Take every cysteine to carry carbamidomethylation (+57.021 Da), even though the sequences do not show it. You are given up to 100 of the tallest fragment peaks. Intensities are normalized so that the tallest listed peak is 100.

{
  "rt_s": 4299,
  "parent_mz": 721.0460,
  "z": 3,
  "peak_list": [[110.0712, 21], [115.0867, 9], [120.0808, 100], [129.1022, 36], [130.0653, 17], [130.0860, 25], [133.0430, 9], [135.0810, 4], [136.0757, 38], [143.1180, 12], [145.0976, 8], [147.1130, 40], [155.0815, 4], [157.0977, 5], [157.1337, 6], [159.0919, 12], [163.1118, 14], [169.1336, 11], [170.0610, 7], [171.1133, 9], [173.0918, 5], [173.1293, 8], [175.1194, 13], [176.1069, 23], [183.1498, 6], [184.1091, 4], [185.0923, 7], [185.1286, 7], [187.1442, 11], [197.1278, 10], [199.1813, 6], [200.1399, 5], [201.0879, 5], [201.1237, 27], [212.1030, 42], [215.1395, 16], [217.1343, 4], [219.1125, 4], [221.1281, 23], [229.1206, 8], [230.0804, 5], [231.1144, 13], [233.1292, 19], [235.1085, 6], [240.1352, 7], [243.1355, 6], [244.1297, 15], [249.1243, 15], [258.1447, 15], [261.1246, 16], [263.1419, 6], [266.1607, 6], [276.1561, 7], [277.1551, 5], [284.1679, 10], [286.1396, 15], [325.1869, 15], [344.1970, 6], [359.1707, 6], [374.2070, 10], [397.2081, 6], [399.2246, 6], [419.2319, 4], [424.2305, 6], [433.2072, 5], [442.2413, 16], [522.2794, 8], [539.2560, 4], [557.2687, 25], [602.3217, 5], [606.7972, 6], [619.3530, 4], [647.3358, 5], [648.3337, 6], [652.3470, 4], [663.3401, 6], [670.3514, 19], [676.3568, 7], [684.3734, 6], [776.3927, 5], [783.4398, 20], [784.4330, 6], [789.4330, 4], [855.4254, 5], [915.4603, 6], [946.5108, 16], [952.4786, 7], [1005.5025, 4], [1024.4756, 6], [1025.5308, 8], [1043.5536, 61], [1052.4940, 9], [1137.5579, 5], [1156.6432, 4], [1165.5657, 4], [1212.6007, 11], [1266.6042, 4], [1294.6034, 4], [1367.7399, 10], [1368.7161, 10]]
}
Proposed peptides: {"FTLGLDFPNLPYLIDGTHK": 0.99}
PTMs: none | Matched intensity: 68% | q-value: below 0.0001 | Order taken from the database: F1-T2, L3-G4, L5-D6, P8-N9, G16-T17
Fragment matches:
110.0712 H immonium
120.0808 F immonium
129.1022 y1-H2O+
130.0860 y1-NH3+
136.0757 Y immonium
143.1180 internal LG-CO
147.1130 y1+
171.1133 internal LG
184.1091 y3-H2O++
187.1442 internal TL-CO
197.1278 internal TL-H2O
201.1237 internal LD-CO
212.1030 internal PN
215.1395 internal TL
221.1281 a2+
229.1206 internal LD
231.1144 b2-H2O+
233.1292 internal PY-CO
249.1243 b2+
261.1246 internal PY
266.1607 y2-H2O+
277.1551 internal YL
284.1679 y2+
286.1396 internal GLD
325.1869 internal PNL
344.1970 b3-H2O+
359.1707 internal FPN
374.2070 internal LPY
399.2246 internal LGLD
419.2319 b4+
424.2305 y4-H2O+
433.2072 internal GLDF
442.2413 y4+
522.2794 y9++
539.2560 y5-H2O+
557.2687 y5+
602.3217 internal PYLID
647.3358 b6+
652.3470 y6-H2O+
670.3514 y6+
684.3734 y12++
776.3927 b7-H2O+
783.4398 y7+
946.5108 y8+
1005.5025 b9+
1025.5308 y9-H2O+
1043.5536 y9+
1156.6432 y10+
1367.7399 y12+

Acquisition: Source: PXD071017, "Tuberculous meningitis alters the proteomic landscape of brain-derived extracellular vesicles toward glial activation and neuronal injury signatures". Material from Oryctolagus cuniculus was analysed. Sample details: material: brain-derived extracellular vesicles. The digestion used trypsin. The mass spectrometer was Orbitrap Exploris 240.